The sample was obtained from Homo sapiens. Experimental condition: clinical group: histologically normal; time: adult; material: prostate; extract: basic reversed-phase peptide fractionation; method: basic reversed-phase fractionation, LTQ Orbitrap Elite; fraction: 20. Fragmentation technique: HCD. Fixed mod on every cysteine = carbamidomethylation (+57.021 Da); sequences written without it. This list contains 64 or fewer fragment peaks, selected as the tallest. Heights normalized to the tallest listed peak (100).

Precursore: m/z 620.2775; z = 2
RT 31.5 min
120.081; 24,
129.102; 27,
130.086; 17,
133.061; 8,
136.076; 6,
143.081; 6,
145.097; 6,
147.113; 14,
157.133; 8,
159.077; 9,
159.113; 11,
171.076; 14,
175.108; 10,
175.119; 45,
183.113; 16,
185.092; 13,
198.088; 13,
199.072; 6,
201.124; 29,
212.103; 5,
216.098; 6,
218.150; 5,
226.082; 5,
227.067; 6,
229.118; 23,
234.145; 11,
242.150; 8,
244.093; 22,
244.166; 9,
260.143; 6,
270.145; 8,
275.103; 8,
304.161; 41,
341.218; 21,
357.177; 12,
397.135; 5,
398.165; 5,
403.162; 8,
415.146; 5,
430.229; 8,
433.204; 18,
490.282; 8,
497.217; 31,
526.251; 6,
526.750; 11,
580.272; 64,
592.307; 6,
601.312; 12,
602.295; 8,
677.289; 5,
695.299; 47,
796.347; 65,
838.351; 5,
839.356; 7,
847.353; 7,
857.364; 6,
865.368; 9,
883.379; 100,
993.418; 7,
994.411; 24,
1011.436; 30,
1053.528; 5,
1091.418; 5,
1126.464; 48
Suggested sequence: LDQSTDFEER
Probability: 99%
Other possibilities: none in contention
PTMs: none
Error: -0.9 ppm
Explained intensity: 64%
Bonds covered: 9 of 9
From protein: Smoothelin (SMTN, P53814)
Position in protein: 596-605
Organism: Homo sapiens
Order not shown by the fragments: none
Ions assigned: {"120.081": "F immonium", "175.119": "y1", "198.088": "internal-QS-H2O", "201.124": "a2", "216.098": "internal-QS", "229.118": "b2", "244.093": "internal-DQ", "304.161": "y2", "357.177": "b3", "433.204": "y3", "497.217": "y8-H2O++", "580.272": "y4", "677.289": "y5-H2O", "695.299": "y5", "796.347": "y6", "865.368": "y7-H2O", "883.379": "y7", "993.418": "y8-H2O", "994.411": "y8-NH3", "1011.436": "y8", "1126.464": "y9"}